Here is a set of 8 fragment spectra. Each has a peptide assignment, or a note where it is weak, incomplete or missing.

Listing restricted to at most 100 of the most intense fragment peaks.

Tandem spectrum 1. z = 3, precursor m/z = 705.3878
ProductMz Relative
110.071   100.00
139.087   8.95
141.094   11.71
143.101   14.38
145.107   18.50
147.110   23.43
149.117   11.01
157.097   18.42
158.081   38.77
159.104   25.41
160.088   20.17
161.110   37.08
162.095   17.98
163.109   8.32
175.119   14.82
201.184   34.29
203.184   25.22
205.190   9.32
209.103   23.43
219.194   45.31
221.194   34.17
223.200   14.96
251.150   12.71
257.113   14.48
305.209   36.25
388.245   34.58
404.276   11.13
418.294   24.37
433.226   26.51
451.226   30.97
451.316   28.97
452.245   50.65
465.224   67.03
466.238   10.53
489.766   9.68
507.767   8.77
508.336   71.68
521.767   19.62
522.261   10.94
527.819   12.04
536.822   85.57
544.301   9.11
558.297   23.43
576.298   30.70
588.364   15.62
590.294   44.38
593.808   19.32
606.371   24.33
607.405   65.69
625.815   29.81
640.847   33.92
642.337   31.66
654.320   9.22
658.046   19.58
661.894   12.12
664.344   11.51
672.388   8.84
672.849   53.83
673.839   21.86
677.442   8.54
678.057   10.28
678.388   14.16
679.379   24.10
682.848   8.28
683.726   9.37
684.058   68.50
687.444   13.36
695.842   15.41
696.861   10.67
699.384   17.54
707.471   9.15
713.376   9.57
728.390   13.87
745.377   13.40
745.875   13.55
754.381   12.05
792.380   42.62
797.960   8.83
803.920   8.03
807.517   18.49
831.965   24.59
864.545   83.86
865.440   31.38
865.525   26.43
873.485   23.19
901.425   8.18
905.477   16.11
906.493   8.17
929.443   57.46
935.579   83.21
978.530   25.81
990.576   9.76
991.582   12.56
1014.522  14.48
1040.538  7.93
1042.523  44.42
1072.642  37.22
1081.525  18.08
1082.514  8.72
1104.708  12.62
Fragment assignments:
y1	451.316
y2	508.336
y3	607.405
y5	807.517
y6	864.545
y7	935.579
y8	1072.642
y8++	536.822
y10++	661.894
y14++	831.965
b1	452.245
b5	792.380
b6	929.443
b6++	465.224
b7	1042.523
b7++	521.767
b8++	590.294
b9++	625.815
b10++	654.320
b12++	754.381
b13++	803.920
y8-H2O++	527.819
b6-CH4SO	865.440
b7-CH4SO	978.530
b11-H2O++	695.842
b12-H2O++	745.377
p-CH4SO+++	684.058
p-H2O+++	699.384
int(GV)	157.097
int(HA)	209.103
int(HI)	251.150
immonium H	110.071
cleaved tag	305.209
b12-H2O++ isotope	745.875
Proposed peptide: (+304.21)-M(+15.99)S(-18.01)GVDHIHAGTVVGK(+304.21), 50% / (+304.21)-M(+15.99)SGVD(-18.01)HIHAGTVVGK(+304.21), 35% / other, 15%

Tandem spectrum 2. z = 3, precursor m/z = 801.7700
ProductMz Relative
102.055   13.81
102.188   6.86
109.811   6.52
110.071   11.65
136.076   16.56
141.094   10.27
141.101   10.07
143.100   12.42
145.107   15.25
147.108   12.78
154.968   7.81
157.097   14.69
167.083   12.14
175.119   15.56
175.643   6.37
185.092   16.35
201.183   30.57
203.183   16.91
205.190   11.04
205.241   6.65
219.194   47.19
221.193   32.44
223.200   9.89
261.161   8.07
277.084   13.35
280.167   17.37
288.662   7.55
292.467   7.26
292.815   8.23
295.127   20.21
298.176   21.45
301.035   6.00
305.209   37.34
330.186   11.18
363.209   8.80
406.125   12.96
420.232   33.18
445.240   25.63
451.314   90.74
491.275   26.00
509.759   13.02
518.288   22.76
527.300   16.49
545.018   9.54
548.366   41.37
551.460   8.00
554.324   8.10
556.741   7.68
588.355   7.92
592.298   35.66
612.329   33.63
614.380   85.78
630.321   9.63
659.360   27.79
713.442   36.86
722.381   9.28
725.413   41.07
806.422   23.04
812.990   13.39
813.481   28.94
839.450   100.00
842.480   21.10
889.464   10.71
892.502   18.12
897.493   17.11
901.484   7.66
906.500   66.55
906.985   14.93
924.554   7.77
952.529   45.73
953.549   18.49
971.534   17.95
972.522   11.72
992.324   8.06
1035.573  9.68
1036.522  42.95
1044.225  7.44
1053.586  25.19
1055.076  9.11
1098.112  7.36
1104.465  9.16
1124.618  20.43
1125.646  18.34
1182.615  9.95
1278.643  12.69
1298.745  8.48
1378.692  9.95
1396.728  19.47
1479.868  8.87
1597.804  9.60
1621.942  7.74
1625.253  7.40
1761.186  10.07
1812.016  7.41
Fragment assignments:
y2	295.127
y5	592.298
y7	1125.646
b1	420.232
b2	491.275
b4	659.360
b5	806.422
b7	1036.522
b9	1278.643
b11	1812.016
b11++	906.500
b14++	1055.076
y7-H2O++	554.324
b6-H2O	889.464
b11-H2O++	897.493
immonium E	102.055
cleaved tag	305.209
Proposed peptide: (+304.21)-DAPAFTELETK(+304.21)PSIFE, 99%
Cleavages seen: 8 of 15
Order taken from the database: P3-A4, T6-E7, L8-E9, T10-K11, P12-I14, F15-E16

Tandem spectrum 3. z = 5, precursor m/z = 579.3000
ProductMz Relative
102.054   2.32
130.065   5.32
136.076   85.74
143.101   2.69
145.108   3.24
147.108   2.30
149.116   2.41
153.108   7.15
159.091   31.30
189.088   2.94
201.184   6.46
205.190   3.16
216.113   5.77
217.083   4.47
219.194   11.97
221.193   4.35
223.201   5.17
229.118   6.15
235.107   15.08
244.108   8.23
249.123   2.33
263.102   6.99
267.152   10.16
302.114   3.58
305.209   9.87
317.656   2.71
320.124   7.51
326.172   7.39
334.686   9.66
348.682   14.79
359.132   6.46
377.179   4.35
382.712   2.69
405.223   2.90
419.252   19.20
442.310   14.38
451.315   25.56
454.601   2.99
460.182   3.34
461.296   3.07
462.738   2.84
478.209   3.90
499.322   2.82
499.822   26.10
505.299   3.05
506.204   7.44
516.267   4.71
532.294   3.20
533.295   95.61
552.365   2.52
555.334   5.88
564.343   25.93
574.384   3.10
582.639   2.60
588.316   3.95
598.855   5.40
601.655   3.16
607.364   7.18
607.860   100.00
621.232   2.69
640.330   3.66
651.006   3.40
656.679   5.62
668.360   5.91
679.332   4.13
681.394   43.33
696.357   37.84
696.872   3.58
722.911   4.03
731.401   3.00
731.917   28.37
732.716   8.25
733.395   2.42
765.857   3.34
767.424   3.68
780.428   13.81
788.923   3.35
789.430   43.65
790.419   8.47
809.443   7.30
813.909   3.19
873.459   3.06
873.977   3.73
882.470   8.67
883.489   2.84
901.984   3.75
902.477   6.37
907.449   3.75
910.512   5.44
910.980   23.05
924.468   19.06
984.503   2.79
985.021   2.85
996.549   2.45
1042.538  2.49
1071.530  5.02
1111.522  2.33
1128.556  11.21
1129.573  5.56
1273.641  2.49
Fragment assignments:
y1	451.315
y2++	442.310
y3++	499.822
y4++	564.343
y5++	607.860
y6++	681.394
y6+++	454.601
y7++	731.917
y8++	789.430
y9++	882.470
y10++	910.980
y11+++	656.679
y13+++	732.716
b1	419.252
b2	533.295
b3	696.357
b4	809.443
b5	924.468
b6	1071.530
b7	1128.556
y4-H2O++	555.334
y5-H2O++	598.855
y7-H2O++	722.911
y8-H2O++	780.428
y9-H2O++	873.459
b2-NH3	516.267
b3-NH3	679.332
b5-NH3	907.449
b7-NH3	1111.522
a2	505.299
a3	668.360
int(GW-CO)	216.113
int(LD)	229.118
int(FS)	235.107
int(GW)	244.108
int(TF)	249.123
int(DF)	263.102
int(WD)	302.114
int(DFG)	320.124
int(GWD)	359.132
int(GWDT)	460.182
int(DFGW)	506.204
immonium E	102.054
immonium Y	136.076
immonium W	159.091
cleaved tag	305.209
Proposed peptide: (+304.21)-NNYLDFGWDTFSEDK(+304.21)K(+304.21) picked at isotope +1, 99%
Cleavages seen: 15 of 15
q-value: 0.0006
Order taken from the database: none

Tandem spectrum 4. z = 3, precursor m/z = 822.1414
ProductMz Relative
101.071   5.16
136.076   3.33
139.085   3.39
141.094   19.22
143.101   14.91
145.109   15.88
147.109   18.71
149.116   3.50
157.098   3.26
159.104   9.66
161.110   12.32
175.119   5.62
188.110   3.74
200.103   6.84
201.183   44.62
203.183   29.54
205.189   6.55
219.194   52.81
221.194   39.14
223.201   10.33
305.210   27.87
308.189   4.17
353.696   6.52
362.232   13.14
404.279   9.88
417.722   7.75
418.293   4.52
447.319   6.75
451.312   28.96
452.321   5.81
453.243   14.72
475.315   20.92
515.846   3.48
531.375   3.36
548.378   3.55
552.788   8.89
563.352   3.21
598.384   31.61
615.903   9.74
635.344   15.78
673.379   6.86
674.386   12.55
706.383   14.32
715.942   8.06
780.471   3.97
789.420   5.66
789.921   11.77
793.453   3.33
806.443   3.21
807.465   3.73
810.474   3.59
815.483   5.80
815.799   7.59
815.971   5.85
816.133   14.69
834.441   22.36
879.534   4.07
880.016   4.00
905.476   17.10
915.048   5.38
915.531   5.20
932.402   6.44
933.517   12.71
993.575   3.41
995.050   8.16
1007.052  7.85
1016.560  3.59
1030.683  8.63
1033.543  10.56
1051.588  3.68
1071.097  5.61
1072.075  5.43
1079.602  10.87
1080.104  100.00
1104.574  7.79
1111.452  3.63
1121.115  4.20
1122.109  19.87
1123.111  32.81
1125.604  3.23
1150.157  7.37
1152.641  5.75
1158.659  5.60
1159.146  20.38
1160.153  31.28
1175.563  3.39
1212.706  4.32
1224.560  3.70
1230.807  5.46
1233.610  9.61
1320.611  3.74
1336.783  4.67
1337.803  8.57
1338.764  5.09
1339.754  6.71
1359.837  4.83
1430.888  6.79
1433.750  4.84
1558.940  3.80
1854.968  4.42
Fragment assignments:
y1	451.312
y2	598.384
y3	1030.683
y3++	515.846
y5	1230.807
y5++	615.903
y6	1359.837
y7	1430.888
y7++	715.942
y8	1558.940
y9++	815.483
y11++	915.048
y12++	995.050
y13++	1051.588
b1	362.232
b2	475.315
b3	635.344
b4	706.383
b5	834.441
b6	905.476
b7	1033.543
b8	1104.574
b9	1233.610
b12++	933.517
b13++	1007.052
a2	447.319
a5	806.443
p-H2O+++	815.799
p-NH3+++	816.133
immonium Q	101.071
cleaved tag	305.210
Proposed peptide: (+304.21)-GLC(+57.02)AQAQAESLK(+304.21)FK(+304.21) picked at isotope +1, 99%
Cleavages seen: 12 of 13
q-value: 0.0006
Order taken from the database: S10-L11

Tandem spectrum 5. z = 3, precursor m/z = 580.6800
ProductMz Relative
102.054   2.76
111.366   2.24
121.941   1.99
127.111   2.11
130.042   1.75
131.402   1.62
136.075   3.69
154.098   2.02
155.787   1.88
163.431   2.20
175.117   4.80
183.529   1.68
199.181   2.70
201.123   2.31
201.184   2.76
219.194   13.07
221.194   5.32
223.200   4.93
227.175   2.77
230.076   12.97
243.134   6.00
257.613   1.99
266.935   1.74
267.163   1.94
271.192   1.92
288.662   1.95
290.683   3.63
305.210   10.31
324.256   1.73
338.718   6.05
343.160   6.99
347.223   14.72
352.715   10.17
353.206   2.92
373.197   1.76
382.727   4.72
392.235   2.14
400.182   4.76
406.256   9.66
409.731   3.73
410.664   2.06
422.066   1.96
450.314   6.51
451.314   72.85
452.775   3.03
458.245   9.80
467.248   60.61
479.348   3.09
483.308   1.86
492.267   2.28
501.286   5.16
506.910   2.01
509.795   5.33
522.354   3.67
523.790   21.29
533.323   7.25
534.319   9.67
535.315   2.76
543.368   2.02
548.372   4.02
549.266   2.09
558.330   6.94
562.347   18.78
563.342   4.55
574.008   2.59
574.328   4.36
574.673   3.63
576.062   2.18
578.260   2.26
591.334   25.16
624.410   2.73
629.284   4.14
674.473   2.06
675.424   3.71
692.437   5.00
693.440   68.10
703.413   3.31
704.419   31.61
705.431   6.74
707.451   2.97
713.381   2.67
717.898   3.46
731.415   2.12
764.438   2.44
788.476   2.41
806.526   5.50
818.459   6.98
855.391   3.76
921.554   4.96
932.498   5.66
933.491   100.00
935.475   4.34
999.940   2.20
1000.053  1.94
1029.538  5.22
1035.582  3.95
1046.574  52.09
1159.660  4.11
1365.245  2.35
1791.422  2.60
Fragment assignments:
y1	451.314
y2++	290.683
y3	693.440
y3++	347.223
y4	806.526
y5	921.554
y6	1035.582
b1	406.256
b3	534.319
b4	591.334
b5	704.419
b6	818.459
b7	933.491
b8	1046.574
b9	1159.660
y2-H2O	562.347
y2-NH3	563.342
y3-H2O	675.424
y3-NH3++	338.718
y5-NH3++	452.775
y6-NH3++	509.795
b8-NH3	1029.538
p-H2O+++	574.328
p-NH3+++	574.673
int(LL-CO)	199.181
int(LL)	227.175
int(ND)	230.076
int(LE)	243.134
int(IND)	343.160
int(GIND)	400.182
immonium E	102.054
cleaved tag	305.210
Proposed peptide: (+304.21)-TGAGINDLLEK(+304.21) picked at isotope +1, 99%
Cleavages seen: 9 of 10
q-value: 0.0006
Order taken from the database: G2-A3

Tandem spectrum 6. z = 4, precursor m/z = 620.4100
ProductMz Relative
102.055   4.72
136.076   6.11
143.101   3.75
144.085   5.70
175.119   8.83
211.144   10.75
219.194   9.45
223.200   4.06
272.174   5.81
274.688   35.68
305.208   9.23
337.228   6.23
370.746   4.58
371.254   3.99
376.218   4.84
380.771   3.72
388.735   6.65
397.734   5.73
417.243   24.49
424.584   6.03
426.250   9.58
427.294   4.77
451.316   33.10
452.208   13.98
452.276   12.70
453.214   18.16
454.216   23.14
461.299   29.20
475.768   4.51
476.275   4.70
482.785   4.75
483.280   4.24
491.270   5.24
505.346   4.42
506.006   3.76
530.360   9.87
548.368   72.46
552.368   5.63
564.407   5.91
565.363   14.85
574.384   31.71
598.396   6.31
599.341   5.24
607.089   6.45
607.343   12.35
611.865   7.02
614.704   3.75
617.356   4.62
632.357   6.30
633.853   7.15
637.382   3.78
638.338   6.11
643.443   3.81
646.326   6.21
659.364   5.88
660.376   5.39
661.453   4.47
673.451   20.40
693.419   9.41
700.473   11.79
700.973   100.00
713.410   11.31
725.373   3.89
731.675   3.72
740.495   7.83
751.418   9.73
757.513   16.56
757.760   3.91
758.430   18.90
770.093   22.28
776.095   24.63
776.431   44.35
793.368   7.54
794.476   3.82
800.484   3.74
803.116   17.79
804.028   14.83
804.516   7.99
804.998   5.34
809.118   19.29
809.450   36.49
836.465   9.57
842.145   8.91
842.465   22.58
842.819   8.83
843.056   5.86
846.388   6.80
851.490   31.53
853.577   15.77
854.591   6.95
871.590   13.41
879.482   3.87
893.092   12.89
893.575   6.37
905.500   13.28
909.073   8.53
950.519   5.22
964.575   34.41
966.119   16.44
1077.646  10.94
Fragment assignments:
y1	451.316
y2	548.368
y2++	274.688
y3	661.453
y5	871.590
y7++	700.973
y8++	757.513
y8+++	505.346
y11++	893.092
b1	452.276
b2	565.363
b3	693.419
b5	851.490
b6	964.575
b11++	909.073
y2-H2O	530.360
y3-H2O	643.443
int(LPK(+304.21)P)	740.495
int(PK(+304.21)PLI)	853.577
Proposed peptide: (+304.21)-FLQTGILPK(+304.21)PLIPK(+304.21) picked at isotope +1, 99%
Cleavages seen: 10 of 13
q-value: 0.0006
Order taken from the database: T4-G5, P8-K9, P10-L11

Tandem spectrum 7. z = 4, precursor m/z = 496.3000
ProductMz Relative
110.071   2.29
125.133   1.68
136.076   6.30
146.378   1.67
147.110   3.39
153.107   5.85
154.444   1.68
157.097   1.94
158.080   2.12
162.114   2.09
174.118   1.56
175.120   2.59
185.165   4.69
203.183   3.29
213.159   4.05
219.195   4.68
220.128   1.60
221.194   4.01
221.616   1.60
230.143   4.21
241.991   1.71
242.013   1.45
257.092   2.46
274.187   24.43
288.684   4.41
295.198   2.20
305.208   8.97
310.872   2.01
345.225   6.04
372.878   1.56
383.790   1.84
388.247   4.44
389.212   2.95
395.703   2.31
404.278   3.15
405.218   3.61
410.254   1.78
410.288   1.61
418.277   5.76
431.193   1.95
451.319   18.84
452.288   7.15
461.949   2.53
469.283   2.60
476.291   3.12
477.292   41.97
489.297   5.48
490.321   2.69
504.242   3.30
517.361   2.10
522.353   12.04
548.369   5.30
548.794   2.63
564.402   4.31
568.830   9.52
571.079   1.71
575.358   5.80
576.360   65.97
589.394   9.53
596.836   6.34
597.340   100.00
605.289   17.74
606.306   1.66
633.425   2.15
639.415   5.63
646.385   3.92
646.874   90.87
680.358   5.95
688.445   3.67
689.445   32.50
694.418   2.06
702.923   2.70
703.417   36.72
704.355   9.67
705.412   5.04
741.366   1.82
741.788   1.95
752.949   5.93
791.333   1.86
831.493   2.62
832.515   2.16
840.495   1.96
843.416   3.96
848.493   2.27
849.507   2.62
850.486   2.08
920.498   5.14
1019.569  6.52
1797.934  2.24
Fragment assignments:
y1	175.120
y2	274.187
y3	389.212
y4	504.242
y5	605.289
y6	704.355
y7++	568.830
y8++	597.340
y9++	646.874
y10++	703.417
y10+++	469.283
y11++	752.949
b2	477.292
b3	576.360
b4	689.445
b7++	639.415
y10-H2O++	694.418
a3	548.369
int(VG)	157.097
int(VI-CO)	185.165
int(VI)	213.159
int(VGK(+304.21))	589.394
int(K(+304.21)VT)	633.425
Proposed peptide: (+304.21)-TAVIVGK(+304.21)VTDDVR picked at isotope +1, 99%
Cleavages seen: 11 of 12
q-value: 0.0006
Order taken from the database: T1-A2

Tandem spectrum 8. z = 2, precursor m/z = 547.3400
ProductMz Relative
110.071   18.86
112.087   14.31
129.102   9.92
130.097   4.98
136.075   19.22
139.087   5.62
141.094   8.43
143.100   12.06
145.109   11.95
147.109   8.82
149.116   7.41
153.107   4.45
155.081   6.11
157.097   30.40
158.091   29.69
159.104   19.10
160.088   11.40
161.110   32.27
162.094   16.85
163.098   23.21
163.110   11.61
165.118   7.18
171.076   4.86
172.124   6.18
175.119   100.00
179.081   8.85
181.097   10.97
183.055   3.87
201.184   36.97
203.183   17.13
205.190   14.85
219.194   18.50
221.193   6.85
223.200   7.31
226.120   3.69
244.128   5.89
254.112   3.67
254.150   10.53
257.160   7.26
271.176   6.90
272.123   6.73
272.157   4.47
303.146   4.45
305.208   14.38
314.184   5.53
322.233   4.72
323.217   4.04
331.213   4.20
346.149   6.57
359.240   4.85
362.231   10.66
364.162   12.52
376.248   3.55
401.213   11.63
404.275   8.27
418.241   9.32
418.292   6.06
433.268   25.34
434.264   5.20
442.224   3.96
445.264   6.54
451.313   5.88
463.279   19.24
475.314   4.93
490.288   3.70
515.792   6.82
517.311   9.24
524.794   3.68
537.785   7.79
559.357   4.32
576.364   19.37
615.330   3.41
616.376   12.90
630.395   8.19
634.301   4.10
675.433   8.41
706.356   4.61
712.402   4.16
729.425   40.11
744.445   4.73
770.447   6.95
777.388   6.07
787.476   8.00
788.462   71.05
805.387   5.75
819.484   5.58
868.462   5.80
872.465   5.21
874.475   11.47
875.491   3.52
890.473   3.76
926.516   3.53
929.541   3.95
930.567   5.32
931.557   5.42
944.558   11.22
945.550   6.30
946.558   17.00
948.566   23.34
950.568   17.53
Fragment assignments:
y1	175.119
y3	331.213
y4	418.241
y5	517.311
y6	630.395
b1	362.231
b2	463.279
b3	576.364
b4	675.433
b6	819.484
y1-NH3	158.091
y2-NH3	257.160
y3-NH3	314.184
y4-NH3	401.213
b2-H2O	445.264
b5-H2O	744.445
int(VSG-H2O)	226.120
int(VSG)	244.128
immonium R-NH3	112.087
Proposed peptide: (+304.21)-GTIVSGVR picked at isotope +1, 99%
Cleavages seen: 7 of 7
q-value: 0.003
Order taken from the database: none

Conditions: Organism: Phaeodactylum tricornutum. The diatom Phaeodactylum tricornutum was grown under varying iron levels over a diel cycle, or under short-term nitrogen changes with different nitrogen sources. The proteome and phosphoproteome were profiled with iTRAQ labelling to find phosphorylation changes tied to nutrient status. The proteins were cleaved with trypsin. Analysis was carried out on LTQ Orbitrap Velos.